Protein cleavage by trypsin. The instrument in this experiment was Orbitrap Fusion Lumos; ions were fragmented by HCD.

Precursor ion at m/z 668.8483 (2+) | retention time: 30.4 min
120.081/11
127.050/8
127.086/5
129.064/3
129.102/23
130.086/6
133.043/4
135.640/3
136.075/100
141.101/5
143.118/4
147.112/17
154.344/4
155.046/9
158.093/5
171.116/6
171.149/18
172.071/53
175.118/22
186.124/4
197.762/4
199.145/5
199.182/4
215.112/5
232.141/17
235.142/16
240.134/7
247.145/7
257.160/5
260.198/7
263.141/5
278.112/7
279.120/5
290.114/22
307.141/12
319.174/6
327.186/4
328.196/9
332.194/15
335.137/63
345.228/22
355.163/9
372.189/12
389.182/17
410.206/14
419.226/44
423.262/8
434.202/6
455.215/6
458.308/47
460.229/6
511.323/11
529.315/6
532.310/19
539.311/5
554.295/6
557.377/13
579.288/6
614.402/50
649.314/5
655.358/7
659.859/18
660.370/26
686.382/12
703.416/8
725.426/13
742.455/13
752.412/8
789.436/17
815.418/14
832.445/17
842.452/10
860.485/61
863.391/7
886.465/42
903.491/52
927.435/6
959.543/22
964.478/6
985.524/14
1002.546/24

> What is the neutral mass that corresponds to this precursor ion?
First m/z − 1.00728, then × 2: 1335.682 Da.

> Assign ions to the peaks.
m/z 147.112: y_1 +K
m/z 332.194: y_3 +GQ
m/z 419.226: y_4 +S
m/z 532.310: y_5 +I
m/z 703.416: y_6 +K(+43.01)
m/z 832.445: y_7 +E
m/z 903.491: y_8 +A
m/z 1002.546: y_9 +V
m/z 172.071: b_2 +GN
m/z 335.137: b_3 +Y
m/z 434.202: b_4 +V
m/z 129.102: y_1-H2O
m/z 130.086: y_1-NH3
m/z 257.160: y_2-H2O
m/z 686.382: y_6-NH3
m/z 815.418: y_7-NH3
m/z 886.465: y_8-NH3
m/z 985.524: y_9-NH3
m/z 155.046: b_2-NH3
m/z 307.141: a_3
m/z 235.142: int(YV-CO)
m/z 263.141: int(YV)
m/z 278.112: int(NY)
m/z 372.189: int(AEK(+43.01))
m/z 136.075: imm(Y)

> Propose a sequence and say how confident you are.
GNYVAEK(+43.01)ISGQK
Match confidence: good, 90%

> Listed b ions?
b2, b3 and b4.